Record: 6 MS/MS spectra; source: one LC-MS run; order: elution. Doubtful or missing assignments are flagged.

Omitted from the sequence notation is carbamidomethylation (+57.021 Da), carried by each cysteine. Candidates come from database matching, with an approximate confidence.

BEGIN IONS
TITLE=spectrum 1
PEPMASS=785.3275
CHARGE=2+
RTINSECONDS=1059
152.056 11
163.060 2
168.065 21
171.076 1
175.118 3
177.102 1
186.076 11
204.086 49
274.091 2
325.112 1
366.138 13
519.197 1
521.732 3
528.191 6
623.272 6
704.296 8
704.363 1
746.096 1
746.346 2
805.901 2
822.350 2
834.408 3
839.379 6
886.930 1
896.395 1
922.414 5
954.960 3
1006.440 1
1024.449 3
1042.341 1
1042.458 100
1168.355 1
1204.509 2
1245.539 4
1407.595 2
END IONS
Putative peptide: no reliable match

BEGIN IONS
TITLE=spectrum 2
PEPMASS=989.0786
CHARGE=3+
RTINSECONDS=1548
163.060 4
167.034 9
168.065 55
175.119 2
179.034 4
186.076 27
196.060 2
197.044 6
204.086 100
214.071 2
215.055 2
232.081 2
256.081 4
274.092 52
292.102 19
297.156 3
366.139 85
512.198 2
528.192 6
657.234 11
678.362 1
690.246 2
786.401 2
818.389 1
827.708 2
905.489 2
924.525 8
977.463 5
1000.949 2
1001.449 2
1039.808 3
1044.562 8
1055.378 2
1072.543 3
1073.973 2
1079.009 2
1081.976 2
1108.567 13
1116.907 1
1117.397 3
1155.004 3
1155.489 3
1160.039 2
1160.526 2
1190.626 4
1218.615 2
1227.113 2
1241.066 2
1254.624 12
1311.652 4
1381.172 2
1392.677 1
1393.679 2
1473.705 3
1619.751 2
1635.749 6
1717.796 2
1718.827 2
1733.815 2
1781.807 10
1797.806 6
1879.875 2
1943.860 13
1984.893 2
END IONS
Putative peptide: N[+2059.7349]ISVM[+15.9949]LGR
P(correct): 90%
Identified fragments: [(168.07, "oxonium HexNAc-2H2O"), (175.12, "y1"), (186.08, "oxonium HexNAc-H2O"), (204.09, "oxonium HexNAc"), (274.09, "oxonium NeuAc-H2O"), (292.10, "oxonium NeuAc"), (297.16, "b3-H2O"), (366.14, "oxonium HexHexNAc"), (512.20, "oxonium HexHexNAcFuc"), (528.19, "oxonium Hex2HexNAc"), (657.23, "oxonium HexHexNAcNeuAc"), (678.36, "y6"), (818.39, "Y4 2+"), (905.49, "Y0"), (1108.57, "Y1"), (1254.62, "Y1+Fuc"), (1311.65, "Y2"), (1473.71, "Y3"), (1635.75, "Y4"), (1797.81, "Y5")]

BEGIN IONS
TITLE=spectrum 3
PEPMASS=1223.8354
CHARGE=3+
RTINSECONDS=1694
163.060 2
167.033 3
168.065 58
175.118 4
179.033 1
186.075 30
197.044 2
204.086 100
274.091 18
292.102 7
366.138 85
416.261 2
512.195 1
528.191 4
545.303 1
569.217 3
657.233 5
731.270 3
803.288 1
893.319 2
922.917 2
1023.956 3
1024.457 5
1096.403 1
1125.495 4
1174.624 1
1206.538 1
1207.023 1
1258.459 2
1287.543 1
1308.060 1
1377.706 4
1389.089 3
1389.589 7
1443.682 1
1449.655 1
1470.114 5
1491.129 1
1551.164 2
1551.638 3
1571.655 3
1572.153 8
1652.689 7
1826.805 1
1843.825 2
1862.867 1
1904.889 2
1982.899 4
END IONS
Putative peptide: GTFTDCALANM[+15.9949]TEQIR plus an N-glycan near 1826 Da; its composition is open
P(correct): 90%
Identified fragments: [(168.07, "oxonium HexNAc-2H2O"), (175.12, "y1"), (186.08, "oxonium HexNAc-H2O"), (204.09, "oxonium HexNAc"), (366.14, "oxonium HexHexNAc"), (416.26, "y3"), (528.19, "oxonium Hex2HexNAc"), (545.30, "y4"), (1023.96, "Y1 2+"), (1024.46, "Y1 2+ isotope"), (1125.50, "Y2 2+"), (1206.54, "Y3 2+"), (1287.54, "Y4 2+"), (1652.69, "b15-NH3"), (1843.83, "Y0")]

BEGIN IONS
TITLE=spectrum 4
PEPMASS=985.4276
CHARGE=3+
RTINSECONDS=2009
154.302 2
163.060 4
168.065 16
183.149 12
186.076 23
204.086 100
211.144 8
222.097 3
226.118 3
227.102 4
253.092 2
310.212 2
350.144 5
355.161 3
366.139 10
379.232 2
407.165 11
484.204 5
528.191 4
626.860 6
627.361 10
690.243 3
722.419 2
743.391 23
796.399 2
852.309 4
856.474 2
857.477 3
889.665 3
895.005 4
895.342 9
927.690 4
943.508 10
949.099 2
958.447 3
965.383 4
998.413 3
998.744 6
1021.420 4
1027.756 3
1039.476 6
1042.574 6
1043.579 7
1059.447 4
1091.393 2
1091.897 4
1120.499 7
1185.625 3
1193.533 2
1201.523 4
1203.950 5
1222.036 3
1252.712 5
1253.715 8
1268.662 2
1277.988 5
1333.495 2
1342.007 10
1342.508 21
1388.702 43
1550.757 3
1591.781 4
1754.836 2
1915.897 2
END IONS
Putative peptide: unidentified

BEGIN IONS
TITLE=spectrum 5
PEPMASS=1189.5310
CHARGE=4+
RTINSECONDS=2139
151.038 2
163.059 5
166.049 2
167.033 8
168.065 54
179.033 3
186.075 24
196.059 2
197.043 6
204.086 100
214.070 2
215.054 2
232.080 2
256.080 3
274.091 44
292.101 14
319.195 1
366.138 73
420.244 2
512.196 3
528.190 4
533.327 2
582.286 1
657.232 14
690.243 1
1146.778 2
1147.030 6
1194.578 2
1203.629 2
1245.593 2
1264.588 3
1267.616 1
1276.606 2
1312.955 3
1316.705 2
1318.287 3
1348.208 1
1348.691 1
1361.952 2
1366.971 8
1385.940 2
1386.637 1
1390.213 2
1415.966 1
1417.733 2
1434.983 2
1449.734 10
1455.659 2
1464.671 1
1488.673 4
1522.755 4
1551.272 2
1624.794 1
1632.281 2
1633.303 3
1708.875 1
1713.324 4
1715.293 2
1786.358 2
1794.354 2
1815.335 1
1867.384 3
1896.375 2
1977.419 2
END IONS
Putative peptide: M[+15.9949]VSHHN[+2059.7349]LTTGATLINEQWLLTTAK
P(correct): 90%
Identified fragments: [(168.07, "oxonium HexNAc-2H2O"), (186.08, "oxonium HexNAc-H2O"), (204.09, "oxonium HexNAc"), (274.09, "oxonium NeuAc-H2O"), (292.10, "oxonium NeuAc"), (319.20, "y3"), (366.14, "oxonium HexHexNAc"), (420.24, "y4"), (512.20, "oxonium HexHexNAcFuc"), (528.19, "oxonium Hex2HexNAc"), (533.33, "y5"), (657.23, "oxonium HexHexNAcNeuAc"), (1203.63, "y10"), (1316.71, "y11"), (1449.73, "Y1 2+"), (1522.76, "Y1+Fuc 2+"), (1551.27, "Y2 2+"), (1632.28, "Y3 2+"), (1713.32, "Y4 2+"), (1794.35, "Y5 2+")]

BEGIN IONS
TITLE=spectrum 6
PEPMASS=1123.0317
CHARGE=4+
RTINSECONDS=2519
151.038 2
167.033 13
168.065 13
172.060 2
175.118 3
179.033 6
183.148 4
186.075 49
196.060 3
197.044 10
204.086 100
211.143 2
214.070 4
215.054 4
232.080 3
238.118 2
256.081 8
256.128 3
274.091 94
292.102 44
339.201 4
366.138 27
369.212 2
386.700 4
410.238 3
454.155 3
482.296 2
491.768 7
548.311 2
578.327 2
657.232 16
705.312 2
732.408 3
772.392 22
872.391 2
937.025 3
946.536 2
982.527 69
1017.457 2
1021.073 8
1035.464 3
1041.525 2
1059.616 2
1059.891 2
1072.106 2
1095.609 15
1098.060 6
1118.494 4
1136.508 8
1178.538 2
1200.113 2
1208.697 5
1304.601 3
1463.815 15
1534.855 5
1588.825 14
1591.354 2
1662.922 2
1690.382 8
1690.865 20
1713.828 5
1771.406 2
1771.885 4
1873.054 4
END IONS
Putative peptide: IEETTMTTQTPAPIQAPSAILPLPGQSVER with O-linked sugar of composition HexNAc2Hex2NeuAc2 (+1312.455 Da); the site is not settled
P(correct): 90%
Identified fragments: [(168.07, "oxonium HexNAc-2H2O"), (175.12, "y1"), (183.15, "PI-CO internal"), (186.08, "oxonium HexNAc-H2O"), (204.09, "oxonium HexNAc"), (211.14, "PI internal"), (238.12, "APS-H2O internal"), (256.13, "APS internal"), (274.09, "oxonium NeuAc-H2O"), (292.10, "oxonium NeuAc"), (339.20, "PIQ internal"), (366.14, "oxonium HexHexNAc"), (369.21, "PSAI internal"), (386.70, "y7 2+"), (410.24, "APIQ internal"), (482.30, "PSAIL internal"), (491.77, "y9 2+"), (548.31, "y10 2+"), (578.33, "PAPIQA internal"), (657.23, "oxonium HexHexNAcNeuAc"), (705.31, "b6"), (732.41, "y14 2+"), (772.39, "y7"), (937.03, "y18 2+"), (982.53, "y9"), (1017.46, "b9-H2O"), (1021.07, "y20 2+"), (1035.46, "b9"), (1095.61, "y10"), (1118.49, "b10-H2O"), (1136.51, "b10"), (1208.70, "y11"), (1304.60, "b12"), (1463.82, "y14"), (1534.86, "y15"), (1588.83, "Y0 2+"), (1662.92, "y16"), (1713.83, "b16"), (1873.05, "y18")]

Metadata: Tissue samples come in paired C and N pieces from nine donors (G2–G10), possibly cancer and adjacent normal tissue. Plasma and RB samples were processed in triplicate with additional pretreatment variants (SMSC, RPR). The digesting enzyme was trypsin. Fragmentation: HCD.